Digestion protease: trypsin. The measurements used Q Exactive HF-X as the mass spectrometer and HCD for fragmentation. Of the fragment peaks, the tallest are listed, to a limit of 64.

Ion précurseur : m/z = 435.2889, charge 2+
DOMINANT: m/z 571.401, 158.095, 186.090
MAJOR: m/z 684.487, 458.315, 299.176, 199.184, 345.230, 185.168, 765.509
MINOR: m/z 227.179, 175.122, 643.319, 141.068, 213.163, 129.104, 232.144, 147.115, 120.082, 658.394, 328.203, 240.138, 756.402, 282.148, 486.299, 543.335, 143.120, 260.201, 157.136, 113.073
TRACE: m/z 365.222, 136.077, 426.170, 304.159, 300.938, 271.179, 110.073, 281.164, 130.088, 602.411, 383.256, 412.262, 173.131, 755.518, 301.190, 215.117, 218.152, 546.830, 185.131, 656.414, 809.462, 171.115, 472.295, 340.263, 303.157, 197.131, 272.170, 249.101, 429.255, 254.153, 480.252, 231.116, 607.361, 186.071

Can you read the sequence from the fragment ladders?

At charge 2+, a precursor m/z of 435.2889 gives a neutral mass of 868.563 Da.

y ladder, starting at 19.018 for water plus a proton, read from the C-terminus:
y1 175.122: +156.104 = R
y2 232.144: +57.022 = G
y3 345.230: +113.086 = L/I
y4 458.315: +113.085 = L/I
y5 571.401: +113.086 = L/I
y6 684.487: +113.086 = L/I
y7 755.518: +71.031 = A
The gap from the last y ion to the whole peptide (MH+) is 114.05, which corresponds to N

The b ions, taken from the N-terminus, build up from a proton (1.007):
b2 186.090: +185.083 = perhaps A + N, or G + Q (order unknown)
b3 299.176: +113.086 = L/I
b4 412.262: +113.086 = L/I

Calculated mass 868.549 Da; matched peptide NAILILGR. The ladders do not distinguish L from I.

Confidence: 99%
Ion assignments:
143.120: internal LG-CO
157.136: internal AI-CO
158.095: a2
171.115: internal LG
175.122: y1
185.131: internal AI
186.090: b2
199.184: internal IL-CO
215.117: y2-NH3
227.179: internal IL
232.144: y2
271.179: a3
281.164: b3-H2O
282.148: b3-NH3
299.176: b3
328.203: y3-NH3
340.263: internal ILI
345.230: y3
412.262: b4
458.315: y4
571.401: y5
684.487: y6
755.518: y7